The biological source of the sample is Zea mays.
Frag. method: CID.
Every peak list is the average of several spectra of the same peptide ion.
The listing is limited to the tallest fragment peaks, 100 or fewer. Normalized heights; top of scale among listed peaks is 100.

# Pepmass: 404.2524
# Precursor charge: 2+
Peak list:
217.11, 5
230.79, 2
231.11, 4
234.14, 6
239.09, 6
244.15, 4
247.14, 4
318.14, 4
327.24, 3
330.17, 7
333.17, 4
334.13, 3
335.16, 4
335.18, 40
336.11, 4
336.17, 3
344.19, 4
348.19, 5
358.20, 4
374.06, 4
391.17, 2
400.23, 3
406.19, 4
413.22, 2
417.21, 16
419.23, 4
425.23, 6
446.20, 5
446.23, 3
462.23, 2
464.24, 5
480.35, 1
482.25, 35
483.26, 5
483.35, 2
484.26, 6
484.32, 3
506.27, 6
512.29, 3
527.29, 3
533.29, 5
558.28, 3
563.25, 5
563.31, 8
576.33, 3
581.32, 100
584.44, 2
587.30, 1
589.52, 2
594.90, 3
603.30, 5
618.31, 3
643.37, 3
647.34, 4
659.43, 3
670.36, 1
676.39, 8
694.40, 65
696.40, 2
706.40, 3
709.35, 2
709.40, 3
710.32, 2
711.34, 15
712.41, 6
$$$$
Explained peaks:
234.14 y2 +SK
335.18 y3 +T
482.25 y4 +F
581.32 y5 +V
694.40 y6 +L
217.11 y2-NH3
464.24 y4-H2O
563.31 y5-H2O
676.39 y6-H2O
643.37 b6-H2O
247.14 int VF
330.17 int VFT-H2O
348.19 int VFT
483.26 y4 isotope
Candidates:
#1 LLVFTSK (confidence 99%)
Elemental formula: C39H66N8O10 | Theoretical neutral mass: 806.4902 Da | Bond coverage: 5 of 6 | Order taken from the database: S6-K7